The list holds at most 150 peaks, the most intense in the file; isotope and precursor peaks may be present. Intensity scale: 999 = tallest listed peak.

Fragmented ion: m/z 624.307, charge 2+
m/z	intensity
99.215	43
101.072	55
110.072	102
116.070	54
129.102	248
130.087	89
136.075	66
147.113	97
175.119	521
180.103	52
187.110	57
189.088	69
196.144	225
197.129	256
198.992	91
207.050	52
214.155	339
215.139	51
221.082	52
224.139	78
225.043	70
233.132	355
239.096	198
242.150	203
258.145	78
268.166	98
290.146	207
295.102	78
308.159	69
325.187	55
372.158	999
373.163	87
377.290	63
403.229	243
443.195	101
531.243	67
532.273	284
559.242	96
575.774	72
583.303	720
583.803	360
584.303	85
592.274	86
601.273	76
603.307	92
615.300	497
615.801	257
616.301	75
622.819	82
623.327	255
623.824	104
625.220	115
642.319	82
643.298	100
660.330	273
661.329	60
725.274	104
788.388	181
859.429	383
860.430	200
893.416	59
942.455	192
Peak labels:
ion	m/z
y1	175.119
y2	290.146
y3	403.229
y4	532.273
y5	660.330
y6	788.388
y7	859.429
b2	242.150
y5-H2O	642.319
y5-NH3	643.298
b2-H2O	224.139
b3-CH4SO	325.187
b3-NH3	372.158
b4-NH3	443.195
a1	101.072
a2	214.155
parent-H2O 2+	615.300
b3-NH3 13C	373.163
parent-H2O 2+ 13C	615.801
parent-H2O 2+ 13C2	616.301
y5 13C	661.329
y7 13C	860.430
Plausible peptides: {"QLM[+15.9949]AQQELDR": 0.99}
Modified residues: oxidation on M3
Bond coverage: 8 of 9
Neutral mass: 1246.599 Da

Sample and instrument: Organism of origin: Homo sapiens. The sample: strain: COLO320. Protease used: trypsin. Tandem mass spectra were obtained by HCD.